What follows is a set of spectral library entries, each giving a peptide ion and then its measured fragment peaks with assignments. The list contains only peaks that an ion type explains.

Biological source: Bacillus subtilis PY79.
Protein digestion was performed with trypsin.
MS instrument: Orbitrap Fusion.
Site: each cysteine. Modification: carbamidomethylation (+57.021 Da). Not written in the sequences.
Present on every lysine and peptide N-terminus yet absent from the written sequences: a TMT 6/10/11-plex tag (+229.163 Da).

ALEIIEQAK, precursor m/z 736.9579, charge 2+
543.336, 100 (b3);
230.171, 80 (intact tag);
656.421, 58 (b4);
301.208, 43 (b1);
769.505, 31 (b5);
376.277, 30 (y1);
898.548, 30 (b6);
704.417, 28 (y4);
414.293, 28 (b2);
817.501, 26 (y5);
447.314, 23 (y2);
273.213, 21 (a1);
575.374, 21 (y3);
1026.606, 19 (b7);
515.341, 17 (a3);
930.585, 14 (y6);
628.425, 13 (a4);
1059.628, 12 (y7);
1172.712, 12 (y8);
386.298, 9 (a2);
243.135, 9 (internal LE);
1097.644, 8 (b8);
558.347, 7 (y3-NH3)
Confidence: firm

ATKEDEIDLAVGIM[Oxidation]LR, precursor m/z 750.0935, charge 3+
1360.741, 100 (b8);
1003.580, 57 (b5);
1544.854, 47 (b10);
230.171, 37 (intact tag);
1473.822, 37 (b9);
824.539, 27 (y8-CH4SO);
566.819, 17 (b6++);
1181.693, 17 (y11-CH4SO);
175.120, 13 (y1);
939.566, 11 (y9-CH4SO);
850.981, 10 (b12++);
541.349, 10 (y5-CH4SO);
1643.932, 9 (b11);
711.455, 9 (y7-CH4SO);
1052.651, 7 (y10-CH4SO)
Confidence: firm

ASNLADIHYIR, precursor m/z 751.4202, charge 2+
801.434, 100 (b6);
230.171, 69 (intact tag);
701.411, 56 (y5);
914.517, 37 (b7);
110.072, 30 (H immonium);
502.284, 18 (b3);
175.119, 17 (y1);
615.368, 12 (b4);
301.208, 11 (b1);
1201.634, 11 (y10)
Confidence: firm

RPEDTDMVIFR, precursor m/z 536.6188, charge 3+
943.472, 100 (b6);
1607.850, 81 (prec);
1074.511, 55 (b7);
727.396, 44 (b4);
1173.579, 36 (b8);
665.383, 31 (y5);
175.120, 24 (y1);
230.171, 23 (intact tag);
1145.585, 20 (a8);
881.458, 18 (y7);
534.342, 17 (y4);
435.273, 17 (y3);
120.081, 13 (F immonium);
612.369, 13 (b3);
710.370, 12 (b4-NH3);
305.162, 12 (y2-NH3);
926.445, 11 (b6-NH3);
780.411, 11 (y6);
595.343, 9 (b3-NH3);
1222.580, 9 (y10);
584.374, 9 (a3);
322.189, 8 (y2);
1286.664, 7 (b9)
Confidence: firm

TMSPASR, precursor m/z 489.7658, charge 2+
978.525, 100 (prec);
549.291, 26 (b3);
175.119, 21 (y1);
230.170, 19 (intact tag);
717.382, 10 (b5);
531.281, 7 (b3-H2O);
648.316, 7 (y6);
331.218, 7 (b1);
689.388, 7 (a5);
413.215, 7 (y4-NH3);
462.259, 6 (b2);
430.242, 5 (y4);
158.092, 5 (y1-NH3);
245.124, 5 (y2-NH3);
517.274, 3 (y5);
521.297, 3 (a3)
Confidence: firm

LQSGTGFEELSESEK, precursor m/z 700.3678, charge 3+
773.437, 100 (b6);
592.352, 71 (y3);
808.427, 69 (y5);
1049.548, 65 (b8);
920.506, 65 (b7);
1178.591, 64 (b9);
376.277, 53 (y1);
120.081, 41 (F immonium);
755.426, 36 (b6-H2O);
716.416, 32 (b5);
721.395, 32 (y4);
230.171, 30 (intact tag);
505.320, 29 (y2);
892.510, 29 (a7);
471.314, 24 (b2);
1150.596, 18 (a9);
615.368, 16 (b4);
698.407, 15 (b5-H2O);
102.055, 14 (E immonium);
1021.553, 11 (a8);
558.347, 10 (b3);
343.255, 10 (b1);
259.093, 10 (internal EE);
703.384, 9 (y4-H2O);
688.421, 9 (a5);
790.418, 9 (y5-H2O);
241.082, 9 (internal EE-H2O);
277.119, 7 (internal FE);
487.309, 6 (y2-H2O);
189.087, 5 (internal SE-CO);
1031.539, 5 (b8-H2O);
217.082, 5 (internal SE)
Confidence: firm